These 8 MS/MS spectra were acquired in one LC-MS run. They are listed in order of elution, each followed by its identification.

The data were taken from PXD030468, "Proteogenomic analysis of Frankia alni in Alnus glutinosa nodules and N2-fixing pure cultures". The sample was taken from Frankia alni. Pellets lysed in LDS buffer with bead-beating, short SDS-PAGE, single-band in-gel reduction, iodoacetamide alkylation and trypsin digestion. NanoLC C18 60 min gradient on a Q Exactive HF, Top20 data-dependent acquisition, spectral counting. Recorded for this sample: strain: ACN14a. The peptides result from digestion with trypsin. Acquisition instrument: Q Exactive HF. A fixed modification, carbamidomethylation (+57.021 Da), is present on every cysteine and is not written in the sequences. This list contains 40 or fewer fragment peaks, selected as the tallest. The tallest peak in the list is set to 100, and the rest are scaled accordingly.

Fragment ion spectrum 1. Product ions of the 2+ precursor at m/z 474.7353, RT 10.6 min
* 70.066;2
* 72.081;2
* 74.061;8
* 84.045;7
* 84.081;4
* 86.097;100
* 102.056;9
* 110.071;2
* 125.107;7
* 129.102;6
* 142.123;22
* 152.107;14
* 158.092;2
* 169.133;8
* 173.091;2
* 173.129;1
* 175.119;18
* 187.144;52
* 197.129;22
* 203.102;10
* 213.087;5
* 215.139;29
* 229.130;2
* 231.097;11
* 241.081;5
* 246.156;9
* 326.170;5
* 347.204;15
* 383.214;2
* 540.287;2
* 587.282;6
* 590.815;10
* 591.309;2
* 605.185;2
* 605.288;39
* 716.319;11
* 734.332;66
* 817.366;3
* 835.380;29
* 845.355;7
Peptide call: LTEEETAR (prob. 99%)
Ion assignments:
y1+	175.119
y2+	246.156
y3+	347.204
y5+	605.288
y6+	734.332
y7+	835.380
b2+	215.139
y1-NH3+	158.092
y2-NH3+	229.130
y5-H2O+	587.282
y6-H2O+	716.319
y7-H2O+	817.366
b2-H2O+	197.129
b3-H2O+	326.170
a2+	187.144
int TA	173.091
int TE-CO	203.102
int TE-H2O	213.087
int TE	231.097
immonium T	74.061
immonium E-H2O	84.045
immonium L/I	86.097
immonium E	102.056

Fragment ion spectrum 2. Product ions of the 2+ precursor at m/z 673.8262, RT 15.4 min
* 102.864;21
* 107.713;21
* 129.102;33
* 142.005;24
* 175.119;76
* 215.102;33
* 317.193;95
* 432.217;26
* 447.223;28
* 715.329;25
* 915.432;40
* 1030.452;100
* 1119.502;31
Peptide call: ARFEQAPDDAAR (prob. 90%)
Ion assignments:
y1+	175.119
y3+	317.193
y4+	432.217
y7+	715.329
y10+	1119.502
b8+	915.432
b9+	1030.452

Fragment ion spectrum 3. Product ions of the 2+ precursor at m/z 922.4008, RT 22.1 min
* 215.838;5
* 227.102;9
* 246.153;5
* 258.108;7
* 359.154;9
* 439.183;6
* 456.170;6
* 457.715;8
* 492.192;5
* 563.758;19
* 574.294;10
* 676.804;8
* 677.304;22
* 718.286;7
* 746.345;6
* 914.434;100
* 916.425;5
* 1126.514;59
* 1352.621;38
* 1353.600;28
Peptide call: SSTTDPEPDPAGDEAQAR (prob. 90%)
Ion assignments:
y2+	246.153
y5+	574.294
y7+	746.345
y9+	914.434
y9++	457.715
y11+	1126.514
y11++	563.758
y13+	1352.621
y13++	676.804
b5+	492.192
b7+	718.286
b3-H2O+	258.108
b4-H2O+	359.154
int PE	227.102
int DPEP	439.183

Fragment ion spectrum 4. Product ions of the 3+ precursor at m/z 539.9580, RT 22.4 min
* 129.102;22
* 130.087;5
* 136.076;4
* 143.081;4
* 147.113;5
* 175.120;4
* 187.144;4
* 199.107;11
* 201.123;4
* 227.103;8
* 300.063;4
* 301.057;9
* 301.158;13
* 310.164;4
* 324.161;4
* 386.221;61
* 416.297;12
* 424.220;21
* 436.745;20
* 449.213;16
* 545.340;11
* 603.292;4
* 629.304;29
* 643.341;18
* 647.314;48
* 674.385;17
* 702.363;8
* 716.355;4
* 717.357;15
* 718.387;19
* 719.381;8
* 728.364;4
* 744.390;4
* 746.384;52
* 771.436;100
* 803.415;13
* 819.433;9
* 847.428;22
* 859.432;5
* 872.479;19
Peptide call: RYEPTVTPEEIRK (prob. 99%)
Ion assignments:
y1+	147.113
y3+	416.297
y4+	545.340
y5+	674.385
y6+	771.436
y6++	386.221
y7+	872.479
y7++	436.745
b3+	449.213
b5+	647.314
b5++	324.161
b6+	746.384
b7+	847.428
b7++	424.220
y1-H2O+	129.102
y1-NH3+	130.087
b5-H2O+	629.304
b6-H2O+	728.364
a6+	718.387
a7+	819.433
int PT	199.107
int TV	201.123
int EP	227.103
immonium Y	136.076

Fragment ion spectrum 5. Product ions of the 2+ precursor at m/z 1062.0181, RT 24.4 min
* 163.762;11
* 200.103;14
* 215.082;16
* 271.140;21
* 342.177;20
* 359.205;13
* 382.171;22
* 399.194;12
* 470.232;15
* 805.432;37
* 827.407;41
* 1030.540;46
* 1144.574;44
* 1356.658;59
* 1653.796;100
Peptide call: GAAQAAPAEPDNPGAPEHGPIR (prob. 90%)
Ion assignments:
y7+	805.432
y10+	1030.540
y11+	1144.574
y13+	1356.658
y16+	1653.796
y16++	827.407
b3+	200.103
b5+	399.194
b6+	470.232
b5-NH3+	382.171
int AAQ	271.140
int AAQA	342.177

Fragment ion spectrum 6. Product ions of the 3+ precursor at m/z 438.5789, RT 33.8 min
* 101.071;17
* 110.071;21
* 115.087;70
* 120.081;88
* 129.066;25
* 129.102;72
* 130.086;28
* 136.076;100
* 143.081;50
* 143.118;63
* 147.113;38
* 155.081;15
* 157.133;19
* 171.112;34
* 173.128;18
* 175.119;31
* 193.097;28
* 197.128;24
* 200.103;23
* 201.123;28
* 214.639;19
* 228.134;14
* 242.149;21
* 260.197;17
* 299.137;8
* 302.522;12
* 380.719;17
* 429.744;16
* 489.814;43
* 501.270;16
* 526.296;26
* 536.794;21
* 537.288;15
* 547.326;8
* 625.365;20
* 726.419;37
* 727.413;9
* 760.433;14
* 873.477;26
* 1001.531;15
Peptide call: AAVAGAFTVHELK (prob. 99%)
Ion assignments:
y1+	147.113
y2+	260.197
y4+	526.296
y5+	625.365
y6+	726.419
y7+	873.477
y9+	1001.531
y9++	501.270
y10++	536.794
b2+	143.081
b3+	242.149
y1-H2O+	129.102
y1-NH3+	130.086
a2+	115.087
int AG-CO	101.071
int AG	129.066
int AV-CO	143.118
int AV	171.112
int TV-CO	173.128
int AGA	200.103
int TV	201.123
int VAG	228.134
immonium H	110.071
immonium F	120.081

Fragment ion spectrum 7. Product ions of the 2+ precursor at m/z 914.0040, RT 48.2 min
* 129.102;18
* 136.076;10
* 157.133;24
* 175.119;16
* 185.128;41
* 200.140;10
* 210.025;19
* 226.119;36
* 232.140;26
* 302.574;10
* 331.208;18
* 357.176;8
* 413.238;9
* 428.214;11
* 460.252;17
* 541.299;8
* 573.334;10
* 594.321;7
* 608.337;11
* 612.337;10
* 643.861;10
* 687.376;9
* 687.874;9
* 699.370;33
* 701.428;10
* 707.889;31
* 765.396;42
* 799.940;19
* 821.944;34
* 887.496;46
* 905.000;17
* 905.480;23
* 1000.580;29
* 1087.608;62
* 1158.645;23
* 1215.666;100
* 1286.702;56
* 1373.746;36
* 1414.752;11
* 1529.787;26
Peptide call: ALLDQAGASLGEKIEVGR (prob. 99%)
Ion assignments:
y1+	175.119
y2+	232.140
y3+	331.208
y4+	460.252
y5+	573.334
y6+	701.428
y8+	887.496
y9+	1000.580
y10+	1087.608
y11+	1158.645
y12+	1215.666
y12++	608.337
y13+	1286.702
y13++	643.861
y14+	1414.752
y14++	707.889
y15+	1529.787
y15++	765.396
y16++	821.944
b2+	185.128
b4+	413.238
b5+	541.299
b6+	612.337
y14-NH3++	699.370
b6-H2O+	594.321
a2+	157.133
precursor-H2O++	905.000
precursor-NH3++	905.480
int LDQ	357.176
int LDQA	428.214

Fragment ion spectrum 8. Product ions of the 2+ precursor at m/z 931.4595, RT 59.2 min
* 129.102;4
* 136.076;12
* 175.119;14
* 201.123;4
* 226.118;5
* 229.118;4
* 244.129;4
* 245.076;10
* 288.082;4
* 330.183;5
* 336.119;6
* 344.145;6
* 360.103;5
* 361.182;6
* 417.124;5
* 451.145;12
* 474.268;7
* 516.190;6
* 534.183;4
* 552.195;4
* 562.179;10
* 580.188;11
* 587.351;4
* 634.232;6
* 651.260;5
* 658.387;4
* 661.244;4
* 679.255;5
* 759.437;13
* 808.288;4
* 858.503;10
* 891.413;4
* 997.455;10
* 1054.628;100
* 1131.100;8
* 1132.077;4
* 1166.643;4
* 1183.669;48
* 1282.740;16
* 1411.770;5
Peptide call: YGDDEVEPVVTAIIADR (prob. 99%)
Ion assignments:
y1+	175.119
y3+	361.182
y4+	474.268
y5+	587.351
y6+	658.387
y7+	759.437
y8+	858.503
y10+	1054.628
y11+	1183.669
y12+	1282.740
y13+	1411.770
b3+	336.119
b4+	451.145
b5+	580.188
b6+	679.255
y11-NH3+	1166.643
b5-H2O+	562.179
b6-H2O+	661.244
a5+	552.195
a6+	651.260
int VT	201.123
int EV	229.118
int DE	245.076
int GDD	288.082
int DEV	344.145
int DDE	360.103
int GDDE	417.124
immonium Y	136.076